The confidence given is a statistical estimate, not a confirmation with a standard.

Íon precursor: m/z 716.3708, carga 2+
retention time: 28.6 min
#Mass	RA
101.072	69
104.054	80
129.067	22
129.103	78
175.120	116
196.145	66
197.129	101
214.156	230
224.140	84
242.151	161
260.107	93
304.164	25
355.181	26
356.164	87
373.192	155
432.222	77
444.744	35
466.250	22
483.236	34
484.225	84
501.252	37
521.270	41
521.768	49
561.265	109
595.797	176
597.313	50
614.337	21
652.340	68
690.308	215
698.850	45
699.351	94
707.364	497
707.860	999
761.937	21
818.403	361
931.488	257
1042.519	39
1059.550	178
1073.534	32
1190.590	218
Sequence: QLMQLKEEQER
Posterior probability: 99%
Elemental formula: C59H102N18O21S | Theoretical neutral mass: 1430.7188 Da | Share of listed intensity explained: 90% | Cleavages seen: 10 of 10 | Species: Homo sapiens | Residues the ladder does not order: none
Fragment assignments:
175.12,y(1)
304.16,y(2)
432.22,y(3)
561.27,y(4)
690.31,y(5)
818.40,y(6)
931.49,y(7)
466.25,y(7)++
1059.55,y(8)
1190.59,y(9)
595.80,y(9)++
652.34,y(10)++
242.15,b(2)
373.19,b(3)
501.25,b(4)
614.34,b(5)
1042.52,y(8)-NH3
521.27,y(8)-H2O++
521.77,y(8)-NH3++
224.14,b(2)-H2O
355.18,b(3)-H2O
356.16,b(3)-NH3
483.24,b(4)-H2O
484.23,b(4)-NH3
597.31,b(5)-NH3
101.07,a(1)
214.16,a(2)
707.36,precursor-H2O++
707.86,precursor-NH3++
260.11,internal-MQ
104.05,immonium M

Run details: The sample was obtained from Homo sapiens. Sample conditions: extract: whole proteome; method: triplex SILAC (light/medium/heavy), basic reversed-phase fractionation, Q Exactive; silac mix: light DMSO, medium lenalidomide 1 uM, heavy lenalidomide 10 uM; fraction: 15. Proteolytic enzyme: trypsin. Fragmentation | HCD.